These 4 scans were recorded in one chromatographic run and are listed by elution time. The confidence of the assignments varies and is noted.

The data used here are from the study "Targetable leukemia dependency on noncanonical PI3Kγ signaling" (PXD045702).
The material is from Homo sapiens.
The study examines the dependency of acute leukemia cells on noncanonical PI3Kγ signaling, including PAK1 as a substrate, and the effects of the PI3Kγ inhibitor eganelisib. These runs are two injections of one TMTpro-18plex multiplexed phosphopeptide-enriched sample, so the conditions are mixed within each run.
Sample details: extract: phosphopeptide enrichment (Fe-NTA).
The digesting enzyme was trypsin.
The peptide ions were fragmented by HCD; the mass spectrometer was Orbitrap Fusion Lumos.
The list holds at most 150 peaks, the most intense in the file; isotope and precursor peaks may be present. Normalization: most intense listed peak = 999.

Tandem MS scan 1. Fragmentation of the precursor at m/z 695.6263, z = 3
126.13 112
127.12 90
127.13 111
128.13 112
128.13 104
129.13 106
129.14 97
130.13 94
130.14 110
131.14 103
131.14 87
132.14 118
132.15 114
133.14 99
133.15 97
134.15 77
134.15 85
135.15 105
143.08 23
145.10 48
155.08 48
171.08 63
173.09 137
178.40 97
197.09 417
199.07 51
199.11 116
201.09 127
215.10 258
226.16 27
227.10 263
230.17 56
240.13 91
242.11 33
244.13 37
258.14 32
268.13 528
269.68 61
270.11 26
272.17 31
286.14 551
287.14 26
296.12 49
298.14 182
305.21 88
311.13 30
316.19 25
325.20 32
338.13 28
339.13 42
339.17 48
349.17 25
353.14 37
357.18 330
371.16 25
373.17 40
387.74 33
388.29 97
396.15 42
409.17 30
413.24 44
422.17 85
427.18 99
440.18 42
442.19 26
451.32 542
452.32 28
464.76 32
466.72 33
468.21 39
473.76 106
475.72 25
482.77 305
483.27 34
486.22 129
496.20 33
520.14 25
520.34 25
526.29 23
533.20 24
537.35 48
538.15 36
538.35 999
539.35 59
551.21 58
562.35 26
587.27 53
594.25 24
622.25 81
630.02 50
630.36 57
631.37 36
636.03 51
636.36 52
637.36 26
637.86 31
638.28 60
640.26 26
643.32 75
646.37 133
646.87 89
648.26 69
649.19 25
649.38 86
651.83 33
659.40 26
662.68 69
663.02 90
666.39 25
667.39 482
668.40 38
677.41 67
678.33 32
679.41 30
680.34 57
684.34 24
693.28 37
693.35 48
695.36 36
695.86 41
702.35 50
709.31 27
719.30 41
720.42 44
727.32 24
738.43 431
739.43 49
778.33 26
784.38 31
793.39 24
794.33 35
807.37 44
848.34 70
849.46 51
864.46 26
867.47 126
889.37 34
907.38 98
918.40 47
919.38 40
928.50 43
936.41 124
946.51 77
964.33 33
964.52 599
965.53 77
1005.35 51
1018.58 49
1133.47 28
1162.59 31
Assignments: 538.35 y2 | 964.52 y6 | 286.14 b3 | 451.32 y1 | 268.13 b3-H2O | 667.39 y3 | 738.43 y4 | 197.09 b2-H2O | 357.18 b4 | 482.77 y6++ | 227.10 int EP | 215.10 b2 | 298.14 int PEA | 173.09 int TA | 486.22 b5 | 201.09 int AE | 867.47 y5 | 132.14 tag reporter | 199.11 int EP-CO | 132.15 tag reporter | 126.13 tag reporter | 128.13 tag reporter | 127.13 tag reporter | 130.14 tag reporter | 473.76 y6-H2O++ | 129.13 tag reporter | 135.15 tag reporter | 128.13 tag reporter | 131.14 tag reporter | 133.14 tag reporter | 427.18 int EPEA | 129.14 tag reporter | 133.15 tag reporter | 130.13 tag reporter | 127.12 tag reporter | 305.21 whole tag | 131.14 tag reporter | 649.38 y3-H2O | 134.15 tag reporter | 965.53 y6 isotope | 946.51 y6-H2O | 134.15 tag reporter | 269.68 y2++ | 539.35 y2 isotope | 587.27 b6 | 849.46 y5-H2O | 739.43 y4 isotope | 339.17 b4-H2O | 155.08 int TA-H2O | 145.10 int TA-CO | 720.42 y4-H2O | 373.17 int TAAE | 468.21 b5-H2O | 668.40 y3 isotope | 244.13 int TAA | 483.27 y6++ isotope | 325.20 y3-H2O++ | 258.14 a3 | 1162.59 y8-H3PO4 | 452.32 y1 isotope | 226.16 y1++ | 287.14 b3 isotope | 520.34 y2-H2O | 727.32 b8-H3PO4 | 143.08 int AA
First choice: [+42.0106]-ATAAETS[+79.9663]AS[+79.9663]EPEAESK[+304.2071], 95%
Molecular formula: C73[13C]7H132N18[15N]2O40P2
Precursor error: +0.5 ppm
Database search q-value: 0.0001

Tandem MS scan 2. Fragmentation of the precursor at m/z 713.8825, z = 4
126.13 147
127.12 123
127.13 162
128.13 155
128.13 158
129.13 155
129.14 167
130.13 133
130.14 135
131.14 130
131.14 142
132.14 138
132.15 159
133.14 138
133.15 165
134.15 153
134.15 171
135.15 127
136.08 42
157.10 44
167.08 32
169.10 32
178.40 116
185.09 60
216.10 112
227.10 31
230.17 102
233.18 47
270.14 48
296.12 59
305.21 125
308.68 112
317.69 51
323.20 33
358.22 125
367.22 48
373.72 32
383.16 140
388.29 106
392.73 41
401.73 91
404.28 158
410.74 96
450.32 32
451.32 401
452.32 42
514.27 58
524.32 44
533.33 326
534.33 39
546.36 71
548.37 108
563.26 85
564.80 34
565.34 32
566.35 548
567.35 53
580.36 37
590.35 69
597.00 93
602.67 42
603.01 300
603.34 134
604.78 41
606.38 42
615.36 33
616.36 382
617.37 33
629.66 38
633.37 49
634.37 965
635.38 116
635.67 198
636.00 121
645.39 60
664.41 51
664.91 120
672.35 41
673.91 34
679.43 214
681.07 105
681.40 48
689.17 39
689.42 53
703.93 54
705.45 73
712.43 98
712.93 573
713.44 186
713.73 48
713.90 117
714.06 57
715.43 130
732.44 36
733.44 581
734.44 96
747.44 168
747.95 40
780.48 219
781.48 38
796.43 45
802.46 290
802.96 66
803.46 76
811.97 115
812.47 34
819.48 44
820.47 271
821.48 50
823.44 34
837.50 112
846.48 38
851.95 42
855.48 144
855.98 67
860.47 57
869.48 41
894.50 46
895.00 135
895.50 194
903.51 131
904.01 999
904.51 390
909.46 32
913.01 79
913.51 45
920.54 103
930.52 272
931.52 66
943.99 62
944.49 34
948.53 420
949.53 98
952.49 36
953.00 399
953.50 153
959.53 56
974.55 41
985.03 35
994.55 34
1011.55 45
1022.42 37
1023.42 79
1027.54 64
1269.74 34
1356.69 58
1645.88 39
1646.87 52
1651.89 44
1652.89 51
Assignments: 904.01 y11-H3PO4++ | 634.37 b3 | 733.44 b4 | 566.35 y2 | 948.53 b6 | 451.32 y1 | 953.00 y11++ | 904.51 y11-H3PO4++ isotope | 616.36 b3-H2O | 533.33 b2 | 802.46 b5-H2O | 930.52 b6-H2O | 820.47 b5 | 780.48 y4 | 679.43 y3 | 635.67 y11+++ | 895.50 y5 | 134.15 tag reporter | 747.44 y8-H3PO4++ | 129.14 tag reporter | 133.15 tag reporter | 127.13 tag reporter | 132.15 tag reporter | 404.28 b1 | 128.13 tag reporter | 128.13 tag reporter | 129.13 tag reporter | 953.50 y11++ isotope | 134.15 tag reporter | 126.13 tag reporter | 855.48 y10-H3PO4++ | 131.14 tag reporter | 133.14 tag reporter | 132.14 tag reporter | 130.14 tag reporter | 130.13 tag reporter | 131.14 tag reporter | 135.15 tag reporter | 305.21 whole tag | 127.12 tag reporter | 636.00 y11+++ isotope | 635.38 b3 isotope | 811.97 y9-H3PO4++ | 216.10 int SQ | 920.54 a6 | 949.53 b6 isotope | 734.44 b4 isotope | 803.46 b5-H2O isotope | 705.45 a4 | 855.98 y10-H3PO4++ isotope | 931.52 b6-H2O isotope | 943.99 y11-H2O++ | 645.39 int PK[+304.2071]D | 185.09 int PS | 703.93 y7-H2O++ | 567.35 y2 isotope | 664.41 y6++ | 821.48 b5 isotope | 796.43 y8++ | 1011.55 y13-H3PO4++ | 157.10 int PS-CO | 452.32 y1 isotope | 606.38 a3 | 851.95 y9-H2O++ | 974.55 int PK[+304.2071]DTID | 747.95 y8-H3PO4++ isotope | 534.33 b2 isotope | 781.48 y4 isotope | 812.47 y9-H3PO4++ isotope | 944.49 y11-H2O++ isotope | 617.37 b3-H2O isotope | 167.08 int PS-H2O
First choice: [+304.2071]-VETVSQPSES[+79.9663]PK[+304.2071]DTIDK[+304.2071], 99%
Molecular formula: C102[13C]21H206N23[15N]6O44P
Precursor error: -1.0 ppm
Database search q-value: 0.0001

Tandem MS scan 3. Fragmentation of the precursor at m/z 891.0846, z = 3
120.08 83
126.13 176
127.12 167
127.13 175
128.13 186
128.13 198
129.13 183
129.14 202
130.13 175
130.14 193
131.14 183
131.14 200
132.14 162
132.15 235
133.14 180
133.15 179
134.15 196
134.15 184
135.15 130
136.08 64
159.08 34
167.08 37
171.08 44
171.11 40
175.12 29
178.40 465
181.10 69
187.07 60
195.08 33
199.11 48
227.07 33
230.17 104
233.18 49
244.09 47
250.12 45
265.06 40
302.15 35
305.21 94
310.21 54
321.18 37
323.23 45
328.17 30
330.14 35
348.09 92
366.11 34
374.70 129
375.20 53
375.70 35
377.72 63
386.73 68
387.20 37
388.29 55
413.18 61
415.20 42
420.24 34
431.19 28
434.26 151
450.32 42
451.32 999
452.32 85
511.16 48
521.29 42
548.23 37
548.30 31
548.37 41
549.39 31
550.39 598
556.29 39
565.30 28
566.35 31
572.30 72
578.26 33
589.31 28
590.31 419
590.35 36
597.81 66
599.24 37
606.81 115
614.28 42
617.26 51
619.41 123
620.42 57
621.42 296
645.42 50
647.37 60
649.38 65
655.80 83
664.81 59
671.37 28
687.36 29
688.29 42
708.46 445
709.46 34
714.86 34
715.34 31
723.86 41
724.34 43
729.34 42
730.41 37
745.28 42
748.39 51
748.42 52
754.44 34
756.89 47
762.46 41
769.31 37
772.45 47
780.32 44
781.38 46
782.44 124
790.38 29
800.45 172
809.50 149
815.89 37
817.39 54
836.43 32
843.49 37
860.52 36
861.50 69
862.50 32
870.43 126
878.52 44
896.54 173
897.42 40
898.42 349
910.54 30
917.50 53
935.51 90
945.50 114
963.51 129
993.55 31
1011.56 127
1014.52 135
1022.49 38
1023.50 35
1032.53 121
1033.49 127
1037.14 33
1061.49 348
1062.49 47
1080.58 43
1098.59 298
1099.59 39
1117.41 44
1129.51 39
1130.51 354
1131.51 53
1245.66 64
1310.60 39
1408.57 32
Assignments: 451.32 y1 | 550.39 y2 | 708.46 y4 | 590.31 b3-H3PO4 | 1130.51 b7-H3PO4 | 898.42 b5 | 1061.49 b6 | 1098.59 y8 | 621.42 y3 | 132.15 tag reporter | 129.14 tag reporter | 131.14 tag reporter | 128.13 tag reporter | 134.15 tag reporter | 130.14 tag reporter | 128.13 tag reporter | 134.15 tag reporter | 129.13 tag reporter | 131.14 tag reporter | 133.14 tag reporter | 133.15 tag reporter | 126.13 tag reporter | 127.13 tag reporter | 130.13 tag reporter | 896.54 y6 | 800.45 b5-H3PO4 | 127.12 tag reporter | 132.14 tag reporter | 434.26 b1 | 809.50 y5 | 135.15 tag reporter | 963.51 b6-H3PO4 | 1011.56 y7 | 1033.49 a6 | 870.43 a5 | 305.21 whole tag | 348.09 int S[+79.9663]PT-H2O | 452.32 y1 isotope | 120.08 imm F | 181.10 int PT-H2O | 136.08 imm Y | 1245.66 y9 | 1131.51 b7-H3PO4 isotope | 199.11 int PT | 756.89 y12-H3PO4++ | 1062.49 b6 isotope | 878.52 y6-H2O | 1080.58 y8-H2O | 688.29 b3 | 521.29 b2 | 171.11 int AV | 265.06 int S[+79.9663]P | 1099.59 y8 isotope | 548.23 int PTFSD | 159.08 int SA | 366.11 int S[+79.9663]PT | 709.46 y4 isotope | 1408.57 b9-H2O | 993.55 y7-H2O | 687.36 b4-H3PO4
First choice: [+304.2071]-ESS[+79.9663]PLYS[+79.9663]PTFSDSTSAVK[+304.2071], 98%
Molecular formula: C99[13C]14H179N21[15N]4O44P2
Precursor error: -1.7 ppm
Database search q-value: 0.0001

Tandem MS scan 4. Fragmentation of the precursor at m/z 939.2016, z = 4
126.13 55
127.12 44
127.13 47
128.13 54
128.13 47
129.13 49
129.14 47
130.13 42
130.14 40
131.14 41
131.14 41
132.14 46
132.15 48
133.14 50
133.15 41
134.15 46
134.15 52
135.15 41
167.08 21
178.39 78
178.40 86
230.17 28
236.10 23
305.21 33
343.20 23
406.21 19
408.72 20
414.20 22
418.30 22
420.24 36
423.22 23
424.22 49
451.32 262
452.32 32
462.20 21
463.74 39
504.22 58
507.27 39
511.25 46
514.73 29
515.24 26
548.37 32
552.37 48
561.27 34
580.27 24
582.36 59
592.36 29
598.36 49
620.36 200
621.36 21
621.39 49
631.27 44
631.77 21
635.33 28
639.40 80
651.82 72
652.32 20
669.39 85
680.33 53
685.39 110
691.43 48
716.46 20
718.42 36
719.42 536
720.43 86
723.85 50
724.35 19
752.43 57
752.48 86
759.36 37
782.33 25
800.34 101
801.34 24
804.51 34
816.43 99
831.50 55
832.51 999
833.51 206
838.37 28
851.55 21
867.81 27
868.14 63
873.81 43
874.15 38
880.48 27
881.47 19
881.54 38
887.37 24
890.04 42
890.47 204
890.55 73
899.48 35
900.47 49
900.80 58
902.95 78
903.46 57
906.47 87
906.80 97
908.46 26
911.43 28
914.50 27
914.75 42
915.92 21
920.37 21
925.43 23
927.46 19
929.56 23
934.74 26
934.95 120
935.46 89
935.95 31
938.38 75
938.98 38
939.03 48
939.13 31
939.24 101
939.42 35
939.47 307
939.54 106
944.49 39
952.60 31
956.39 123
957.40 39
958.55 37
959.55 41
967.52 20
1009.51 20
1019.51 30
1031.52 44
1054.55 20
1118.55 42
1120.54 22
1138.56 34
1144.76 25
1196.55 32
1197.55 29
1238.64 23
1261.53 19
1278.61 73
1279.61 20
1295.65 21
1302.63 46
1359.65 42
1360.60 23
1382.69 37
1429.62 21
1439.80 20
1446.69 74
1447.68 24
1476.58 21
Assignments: 832.51 b5 | 719.42 b4 | 451.32 y1 | 833.51 b5 isotope | 620.36 b3 | 934.95 y15++ | 685.39 y3 | 816.43 y4 | 935.46 y15++ isotope | 720.43 b4 isotope | 902.95 y15-CH4SO++ | 1446.69 y11 | 651.82 y9++ | 903.46 y15-CH4SO++ isotope | 752.43 y4-CH4SO | 126.13 tag reporter | 128.13 tag reporter | 680.33 y10++ | 134.15 tag reporter | 723.85 y11++ | 133.14 tag reporter | 621.39 y3-CH4SO | 129.13 tag reporter | 424.22 int PPTQ | 598.36 y2 | 691.43 a4 | 132.15 tag reporter | 129.14 tag reporter | 127.13 tag reporter | 128.13 tag reporter | 1302.63 y9 | 132.14 tag reporter | 134.15 tag reporter | 511.25 int PPTQS | 1031.52 y6 | 127.12 tag reporter | 1118.55 y7 | 130.13 tag reporter | 1359.65 y10 | 135.15 tag reporter | 133.15 tag reporter | 131.14 tag reporter | 131.14 tag reporter | 130.14 tag reporter | 463.74 y5-H2O++ | 944.49 y5 | 507.27 b2 | 1382.69 y11-CH4SO | 420.24 b1 | 804.51 a5 | 305.21 whole tag | 452.32 y1 isotope | 935.95 y15++ 2nd isotope | 592.36 a3 | 880.48 y5-CH4SO | 1447.68 y11 isotope | 343.20 y3++ | 1238.64 y9-CH4SO | 423.22 int PPEV | 929.56 b6 | 414.20 int PTQS | 621.36 b3 isotope | 1295.65 y10-CH4SO | 1054.55 y7-CH4SO | 408.72 y4++ | 967.52 y6-CH4SO | 652.32 y9++ isotope | 724.35 y11++ isotope | 927.46 y5-NH3
First choice: [+304.2071]-DSLVLPPTQSSSDSS[+79.9663]PPEVSGPSSSQMSM[+15.9949]K[+304.2071], 40%; else [+304.2071]-DSLVLPPTQSS[+79.9663]SDSSPPEVSGPSSSQMSM[+15.9949]K[+304.2071], 10%; else [+304.2071]-DSLVLPPTQS[+79.9663]SSDSSPPEVSGPSSSQMSM[+15.9949]K[+304.2071], 10%; else [+304.2071]-DSLVLPPTQSSS[+79.9663]DSSPPEVSGPSSSQMSM[+15.9949]K[+304.2071], 10%
The peaks do not settle the modification site.